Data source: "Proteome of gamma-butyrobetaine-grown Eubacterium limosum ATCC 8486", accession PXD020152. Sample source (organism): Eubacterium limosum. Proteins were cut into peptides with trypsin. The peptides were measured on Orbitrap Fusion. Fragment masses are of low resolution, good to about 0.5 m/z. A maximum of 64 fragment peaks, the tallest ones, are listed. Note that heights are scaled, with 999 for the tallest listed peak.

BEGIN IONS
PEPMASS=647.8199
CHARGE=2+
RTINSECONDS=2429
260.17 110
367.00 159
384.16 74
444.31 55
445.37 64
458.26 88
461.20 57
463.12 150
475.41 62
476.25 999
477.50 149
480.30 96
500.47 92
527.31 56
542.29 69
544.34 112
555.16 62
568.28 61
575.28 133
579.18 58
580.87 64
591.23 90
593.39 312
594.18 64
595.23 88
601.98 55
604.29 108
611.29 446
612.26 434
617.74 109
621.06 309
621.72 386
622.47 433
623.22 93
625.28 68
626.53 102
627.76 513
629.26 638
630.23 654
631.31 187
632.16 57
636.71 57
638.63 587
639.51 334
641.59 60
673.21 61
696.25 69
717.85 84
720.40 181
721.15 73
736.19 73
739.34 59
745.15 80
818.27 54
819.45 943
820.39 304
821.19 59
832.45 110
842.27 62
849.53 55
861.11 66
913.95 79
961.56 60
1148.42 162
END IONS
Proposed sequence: SFVEWAVDTLQ [almost certain, 99%]
Modified residues: none
Formula: C60H87N13O19
Mass error: +0.9 ppm
Explained intensity: 32%
Species: Eubacterium limosum
Stretches of unproven order: S1-V3, W5-A6, D8-T9, L10-Q11
Peaks accounted for:
260.17 → y2+
458.26 → y4-H2O+
463.12 → b4+
476.25 → y4+
575.28 → y5+
638.63 → precursor-H2O++
720.40 → b6+
819.45 → b7+
820.39 → b7+ M+1
832.45 → y7+
961.56 → y8+